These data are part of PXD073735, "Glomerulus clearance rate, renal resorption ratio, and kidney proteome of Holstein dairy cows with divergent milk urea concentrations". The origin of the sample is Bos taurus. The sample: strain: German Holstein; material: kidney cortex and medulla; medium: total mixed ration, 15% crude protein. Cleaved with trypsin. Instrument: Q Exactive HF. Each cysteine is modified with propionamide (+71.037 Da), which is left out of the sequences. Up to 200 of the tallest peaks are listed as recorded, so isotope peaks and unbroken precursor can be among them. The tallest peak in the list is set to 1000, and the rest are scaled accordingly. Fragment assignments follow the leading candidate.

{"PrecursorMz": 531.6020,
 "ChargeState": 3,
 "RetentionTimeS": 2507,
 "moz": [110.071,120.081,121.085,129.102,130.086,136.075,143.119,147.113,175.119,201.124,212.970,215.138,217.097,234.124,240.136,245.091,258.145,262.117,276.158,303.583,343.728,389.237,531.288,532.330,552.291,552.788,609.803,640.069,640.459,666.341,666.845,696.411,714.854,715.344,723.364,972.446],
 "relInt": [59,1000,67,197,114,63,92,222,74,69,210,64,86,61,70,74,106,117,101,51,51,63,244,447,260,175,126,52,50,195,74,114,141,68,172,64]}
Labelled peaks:
147.113  y1
276.158  y2
389.237  y3
552.291  y9^2+
609.803  y10^2+
666.341  y11^2+
723.364  y12^2+
262.117  b2
129.102  y1-H2O
130.086  y1-NH3
258.145  y2-H2O
245.091  b2-NH3
714.854  b12-H2O^2+
715.344  b12-NH3^2+
234.124  a2
120.081  Imm-F
121.085  Imm-F 13C
552.788  y9^2+ 13C
666.845  y11^2+ 13C
Top hit: FNLDTREDNVIEK - high, 99%
Chemical formula: C68H109N19O25; Calculated monoisotopic mass: 1591.7842 Da; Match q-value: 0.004; Species: Bos taurus; Measured neutral mass: 1591.784 Da; Cleavage: one end was not made by the enzyme; Residues the ladder does not order: T5-V10